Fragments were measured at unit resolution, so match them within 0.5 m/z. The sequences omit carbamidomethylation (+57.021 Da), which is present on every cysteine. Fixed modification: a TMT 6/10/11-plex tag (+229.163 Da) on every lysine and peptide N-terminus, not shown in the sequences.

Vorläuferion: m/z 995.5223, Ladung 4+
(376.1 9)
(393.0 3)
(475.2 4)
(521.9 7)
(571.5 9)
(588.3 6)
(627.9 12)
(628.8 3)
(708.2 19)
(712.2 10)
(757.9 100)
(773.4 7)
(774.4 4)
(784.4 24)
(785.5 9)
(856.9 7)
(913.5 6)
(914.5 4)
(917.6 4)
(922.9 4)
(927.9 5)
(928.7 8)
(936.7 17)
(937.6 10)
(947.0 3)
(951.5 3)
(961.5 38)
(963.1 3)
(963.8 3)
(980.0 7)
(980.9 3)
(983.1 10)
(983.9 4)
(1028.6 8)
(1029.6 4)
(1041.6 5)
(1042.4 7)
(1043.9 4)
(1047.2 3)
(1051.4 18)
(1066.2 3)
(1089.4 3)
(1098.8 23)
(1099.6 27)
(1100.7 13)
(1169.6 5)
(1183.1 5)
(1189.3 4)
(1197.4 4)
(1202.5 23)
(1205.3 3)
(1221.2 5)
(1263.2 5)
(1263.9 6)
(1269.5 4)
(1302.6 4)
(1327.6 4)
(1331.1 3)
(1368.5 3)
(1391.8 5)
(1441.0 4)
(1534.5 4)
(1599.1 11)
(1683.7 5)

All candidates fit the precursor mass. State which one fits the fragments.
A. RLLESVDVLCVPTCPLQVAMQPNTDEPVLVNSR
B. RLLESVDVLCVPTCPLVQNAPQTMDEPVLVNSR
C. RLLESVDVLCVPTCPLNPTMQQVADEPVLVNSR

C - RLLESVDVLCVPTCPLNPTMQQVADEPVLVNSR.

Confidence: secure
Ions assigned:
  376.1 y3
  475.2 y4
  521.9 b7++
  571.5 b8++
  588.3 y5
  627.9 b9++
  708.2 b10++
  757.9 b11++
  784.4 y7
  785.5 y7 M+1
  913.5 y8
  914.5 y8 M+1
  936.7 b14++
  1028.6 y9
  1029.6 y9 M+1
  1041.6 b16++
  1042.4 b7
  1098.8 b17++
  1099.6 y10
  1100.7 y10 M+1
  1263.2 b20++
  1441.0 b23++